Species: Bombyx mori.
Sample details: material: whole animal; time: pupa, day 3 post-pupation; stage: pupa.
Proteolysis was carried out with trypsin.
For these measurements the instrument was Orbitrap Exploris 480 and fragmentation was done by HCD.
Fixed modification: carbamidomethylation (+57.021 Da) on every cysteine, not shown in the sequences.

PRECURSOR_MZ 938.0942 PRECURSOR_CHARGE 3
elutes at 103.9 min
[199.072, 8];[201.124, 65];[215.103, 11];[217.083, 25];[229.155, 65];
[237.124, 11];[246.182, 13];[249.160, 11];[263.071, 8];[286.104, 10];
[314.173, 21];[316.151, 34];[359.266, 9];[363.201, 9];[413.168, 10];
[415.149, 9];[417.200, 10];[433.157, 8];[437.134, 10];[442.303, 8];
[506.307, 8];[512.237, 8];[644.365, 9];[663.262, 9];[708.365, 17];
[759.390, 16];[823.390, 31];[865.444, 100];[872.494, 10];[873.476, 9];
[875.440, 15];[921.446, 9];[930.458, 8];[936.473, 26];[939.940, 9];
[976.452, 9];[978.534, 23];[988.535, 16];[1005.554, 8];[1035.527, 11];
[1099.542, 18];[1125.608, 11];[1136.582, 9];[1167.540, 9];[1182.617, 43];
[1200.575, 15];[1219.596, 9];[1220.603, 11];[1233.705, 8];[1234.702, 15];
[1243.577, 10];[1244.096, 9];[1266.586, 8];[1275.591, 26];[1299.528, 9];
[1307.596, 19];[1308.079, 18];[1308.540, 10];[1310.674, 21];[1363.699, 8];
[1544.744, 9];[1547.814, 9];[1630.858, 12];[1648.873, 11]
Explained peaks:
ion	m/z
b2	201.124
y2-NH3	229.155
b3	316.151
y7	823.390
y8	936.473
y9	1099.542
y6	708.365
y7-CH4SO	759.390
y10	1200.575
y2	246.182
b4	417.200
y6-CH4SO	644.365
y10-CH4SO	1136.582
y3	359.266
y4	506.307
internal DTSE	433.157
y4-CH4SO	442.303
Interpretation: TVDTSEMVMM[+15.9949]KDDLTYLDSDM[+15.9949]LVK
Estimated probability: 30%
Alternative assignments: TVDTSEM[+15.9949]VMMKDDLTYLDSDM[+15.9949]LVK (confidence 30%); TVDTSEMVM[+15.9949]MKDDLTYLDSDM[+15.9949]LVK (confidence 30%)
Neutral mass: 2811.261 Da